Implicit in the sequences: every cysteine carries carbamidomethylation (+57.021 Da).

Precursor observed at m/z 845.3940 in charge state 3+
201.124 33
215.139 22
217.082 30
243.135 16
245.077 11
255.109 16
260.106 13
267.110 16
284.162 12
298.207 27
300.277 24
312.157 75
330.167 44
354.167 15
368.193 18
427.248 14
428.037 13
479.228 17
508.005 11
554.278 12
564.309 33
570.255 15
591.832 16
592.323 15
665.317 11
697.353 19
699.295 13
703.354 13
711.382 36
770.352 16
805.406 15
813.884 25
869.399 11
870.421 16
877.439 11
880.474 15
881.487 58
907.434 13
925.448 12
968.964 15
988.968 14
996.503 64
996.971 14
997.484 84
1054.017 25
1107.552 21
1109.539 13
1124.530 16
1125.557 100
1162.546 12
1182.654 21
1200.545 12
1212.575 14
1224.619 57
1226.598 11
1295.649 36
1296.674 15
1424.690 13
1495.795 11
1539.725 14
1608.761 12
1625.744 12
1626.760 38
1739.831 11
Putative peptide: ISELGS(ph)QLSDEAVEDGLFHEFK(+4), 0.99
Formula: C108H161[2H]4N26O42P; Share of listed intensity explained: 70%; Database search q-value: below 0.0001; Taxon: Homo sapiens
Assigned peaks:
298.207: y2
427.248: y3
564.309: y4
711.382: y5
881.487: y7
996.503: y8
1125.557: y9
1224.619: y10
1295.649: y11
1424.690: y12
1539.725: y13
770.352: y13²⁺
1626.760: y14
813.884: y14²⁺
1739.831: y15
870.421: y15²⁺
201.124: b2
330.167: b3
1107.552: y9-H2O
554.278: y9-H2O²⁺
1608.761: y14-H2O
925.448: y16-H2O²⁺
968.964: y17-H3PO4²⁺
997.484: y18-H3PO4²⁺
1054.017: y19-H3PO4²⁺
312.157: b3-H2O
697.353: b7-H3PO4
1212.575: b12-H3PO4
215.139: internal-EL-CO
217.082: internal-SE
243.135: internal-EL
245.077: internal-DE
267.110: internal-HE

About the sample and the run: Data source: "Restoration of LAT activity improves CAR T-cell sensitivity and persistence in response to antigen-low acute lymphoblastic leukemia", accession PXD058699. Material from Homo sapiens was analysed. Recorded for this sample: strain: Jurkat (CD22BBz CAR clone) co-incubated with NALM6; material: cells; time: 15 min co-incubation; extract: phosphopeptides (TiO2 and Fe-NTA enrichment); fraction: high pH fraction 5. For digestion, trypsin was used. Fragment spectra were generated by HCD and measured on Q Exactive HF-X.